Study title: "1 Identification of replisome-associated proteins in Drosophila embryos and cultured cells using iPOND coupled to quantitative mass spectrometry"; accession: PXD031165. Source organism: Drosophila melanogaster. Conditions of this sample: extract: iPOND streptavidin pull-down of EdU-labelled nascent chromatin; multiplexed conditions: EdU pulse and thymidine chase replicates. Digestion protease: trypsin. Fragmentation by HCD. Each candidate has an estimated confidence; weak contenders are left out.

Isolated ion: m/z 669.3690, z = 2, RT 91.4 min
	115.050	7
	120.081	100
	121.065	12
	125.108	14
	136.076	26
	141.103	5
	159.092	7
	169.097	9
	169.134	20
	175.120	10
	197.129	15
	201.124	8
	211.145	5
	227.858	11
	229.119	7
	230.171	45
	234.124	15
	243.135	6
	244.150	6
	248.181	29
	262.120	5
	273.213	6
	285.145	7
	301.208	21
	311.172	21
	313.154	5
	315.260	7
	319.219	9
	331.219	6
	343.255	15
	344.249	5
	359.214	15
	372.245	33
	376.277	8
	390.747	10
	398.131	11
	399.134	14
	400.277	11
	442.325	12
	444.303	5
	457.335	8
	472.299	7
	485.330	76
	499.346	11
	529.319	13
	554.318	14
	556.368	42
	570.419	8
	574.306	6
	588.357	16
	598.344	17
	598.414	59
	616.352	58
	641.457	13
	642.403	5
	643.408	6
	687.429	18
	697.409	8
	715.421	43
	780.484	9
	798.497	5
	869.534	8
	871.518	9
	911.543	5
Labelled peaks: 120.08: immonium F | 230.17: whole tag | 311.17: internal PVN | 313.15: y2 | 331.22: a1 | 359.21: b1 | 444.30: a2 | 472.30: b2 | 529.32: b3 | 588.36: a4 | 598.34: b4-H2O | 616.35: b4 | 687.43: a5 | 697.41: b5-H2O | 715.42: b5 | 911.54: b7
Peptide call: [TMT6plex]-ELGSVPVNFF
Match confidence: very high
PTMs: a TMT 6/10/11-plex tag on the N-terminus | Chemical formula: C61[13C]4H97N12[15N]O17